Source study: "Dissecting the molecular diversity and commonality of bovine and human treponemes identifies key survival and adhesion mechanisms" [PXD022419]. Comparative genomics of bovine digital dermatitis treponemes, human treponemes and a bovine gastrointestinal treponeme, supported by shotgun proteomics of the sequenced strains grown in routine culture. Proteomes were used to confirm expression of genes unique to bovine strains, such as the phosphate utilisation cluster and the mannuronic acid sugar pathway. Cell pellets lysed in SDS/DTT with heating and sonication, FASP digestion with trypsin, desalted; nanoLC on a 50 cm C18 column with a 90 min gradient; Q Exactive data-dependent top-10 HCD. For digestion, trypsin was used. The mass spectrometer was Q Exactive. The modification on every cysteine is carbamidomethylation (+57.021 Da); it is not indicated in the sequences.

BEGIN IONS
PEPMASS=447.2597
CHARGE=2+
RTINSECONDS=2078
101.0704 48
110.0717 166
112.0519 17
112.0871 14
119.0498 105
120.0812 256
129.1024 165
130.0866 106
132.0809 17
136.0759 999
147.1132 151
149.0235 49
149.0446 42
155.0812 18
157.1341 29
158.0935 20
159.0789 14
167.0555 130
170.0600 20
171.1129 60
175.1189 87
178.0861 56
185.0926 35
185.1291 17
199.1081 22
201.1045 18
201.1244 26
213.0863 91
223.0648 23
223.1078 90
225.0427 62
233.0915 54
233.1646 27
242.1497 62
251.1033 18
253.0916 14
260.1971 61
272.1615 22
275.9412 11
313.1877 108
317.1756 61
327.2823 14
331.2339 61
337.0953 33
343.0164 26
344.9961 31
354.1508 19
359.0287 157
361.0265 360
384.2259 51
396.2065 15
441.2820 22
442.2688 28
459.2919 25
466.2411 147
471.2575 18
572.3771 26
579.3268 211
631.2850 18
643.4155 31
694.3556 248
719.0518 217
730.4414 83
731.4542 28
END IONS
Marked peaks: {"147.1132": "y1", "260.1971": "y2", "331.2339": "y3", "459.2919": "y4", "572.3771": "y5", "643.4155": "y6", "730.4414": "y7", "251.1033": "b2", "129.1024": "y1-H2O", "130.0866": "y1-NH3", "441.2820": "y4-H2O", "442.2688": "y4-NH3", "233.0915": "b2-H2O", "223.1078": "a2", "272.1615": "internal SAL", "313.1877": "internal ALQ", "384.2259": "internal ALQA", "101.0704": "immonium Q", "136.0759": "immonium Y"}
Sequences that fit:
1. YSALQALK (99%)
PTMs: none
Elemental formula: C41H68N10O12
Precursor error: +3.4 ppm
Backbone bonds with an ion: 7 of 7
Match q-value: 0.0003
Protein match: MFS transporter (TPE_0670, S6A323)
Location: 518-525
Observed mass: 892.505 Da